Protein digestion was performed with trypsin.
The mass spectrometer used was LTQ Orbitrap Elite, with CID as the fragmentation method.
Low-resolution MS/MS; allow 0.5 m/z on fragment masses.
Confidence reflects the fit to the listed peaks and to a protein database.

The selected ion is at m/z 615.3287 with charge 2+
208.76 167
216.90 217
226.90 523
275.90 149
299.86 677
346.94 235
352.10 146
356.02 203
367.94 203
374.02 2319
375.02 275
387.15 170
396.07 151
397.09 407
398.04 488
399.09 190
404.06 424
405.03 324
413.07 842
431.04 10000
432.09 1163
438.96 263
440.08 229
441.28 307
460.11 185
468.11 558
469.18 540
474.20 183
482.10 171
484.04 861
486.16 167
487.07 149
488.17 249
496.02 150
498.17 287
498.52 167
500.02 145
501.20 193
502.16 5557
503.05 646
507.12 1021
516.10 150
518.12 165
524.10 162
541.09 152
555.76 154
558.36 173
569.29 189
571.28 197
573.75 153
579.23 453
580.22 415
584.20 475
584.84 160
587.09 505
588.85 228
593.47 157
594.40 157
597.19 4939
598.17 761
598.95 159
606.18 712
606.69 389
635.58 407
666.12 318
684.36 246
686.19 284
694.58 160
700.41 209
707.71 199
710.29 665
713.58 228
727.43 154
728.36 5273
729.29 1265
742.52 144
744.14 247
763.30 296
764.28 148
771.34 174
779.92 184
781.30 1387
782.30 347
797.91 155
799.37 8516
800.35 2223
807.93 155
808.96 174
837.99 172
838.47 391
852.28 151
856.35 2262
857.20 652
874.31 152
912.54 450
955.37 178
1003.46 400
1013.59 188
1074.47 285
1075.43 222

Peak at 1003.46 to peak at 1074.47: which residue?
Spacing 71.01 -> alanine (A), residue mass 71.04.

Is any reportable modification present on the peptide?
Nope.

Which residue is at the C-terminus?
Residue: histidine (H).

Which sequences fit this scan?
DTTLAILAGFAH 0.99

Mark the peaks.
| m/z | ion |
|---|---|
| 226.90 | y2 |
| 374.02 | y3 |
| 375.02 | y3 M+1 |
| 413.07 | b4-H2O or y4-H2O |
| 431.04 | y4 or b4 |
| 484.04 | b5-H2O or y5-H2O |
| 502.16 | y5 or b5 |
| 507.12 | y10^2 |
| 597.19 | b6-H2O or y6-H2O |
| 728.36 | y7 |
| 729.29 | y7 M+1 |
| 781.30 | b8-H2O |
| 782.30 | b8-H2O M+1 |
| 799.37 | y8 |
| 800.35 | y8 M+1 |
| 838.47 | b9-H2O |
| 856.35 | b9 |
| 857.20 | b9 M+1 |
| 912.54 | y9 |
| 1003.46 | b10 |
| 1074.47 | b11 |
| 1075.43 | b11 M+1 |

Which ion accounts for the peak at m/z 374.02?
m/z 374.02 is due to y3, that is, the last 3 residues (FAH), charge 1+.

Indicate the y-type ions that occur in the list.
y2, y3, y7, y8, y9 and y10.

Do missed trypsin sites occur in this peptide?
No, none.

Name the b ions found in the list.
b9, b10 and b11.